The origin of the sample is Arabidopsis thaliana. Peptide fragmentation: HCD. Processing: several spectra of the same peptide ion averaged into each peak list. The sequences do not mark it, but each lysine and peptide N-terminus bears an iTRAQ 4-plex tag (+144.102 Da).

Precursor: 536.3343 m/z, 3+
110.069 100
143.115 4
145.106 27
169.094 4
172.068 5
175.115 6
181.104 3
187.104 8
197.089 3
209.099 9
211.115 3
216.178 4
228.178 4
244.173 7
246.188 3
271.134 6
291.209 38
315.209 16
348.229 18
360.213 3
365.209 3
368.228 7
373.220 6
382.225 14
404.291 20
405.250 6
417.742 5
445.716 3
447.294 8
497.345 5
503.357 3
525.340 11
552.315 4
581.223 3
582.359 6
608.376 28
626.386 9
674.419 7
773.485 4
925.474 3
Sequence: VAPLTHAVGNVLK
Certainty: 0.99
Modifications: only the fixed ones | Molecular formula: C68[13C]6H127N19[15N]2O18 | Intensity explained: 78% | Cleavages seen: 10 of 12 | Species: Arabidopsis thaliana | Order not shown by the fragments: P3-L4, G9-N10
Peak identities: immonium H (110.069), cleaved tag (145.106), internal-AP (169.094), internal-GN (172.068), internal-HA-CO (181.104), internal-HA (209.099), a1 (216.178), b1 (244.173), internal-VGN (271.134), y1 (291.209), b2 (315.209), b6-H2O++ (373.220), b6++ (382.225), y2 (404.291), b7++ (417.742), a4 (497.345), y3 (503.357), b4 (525.340), b5-H2O (608.376), b5 (626.386), y5 (674.419), y6 (773.485)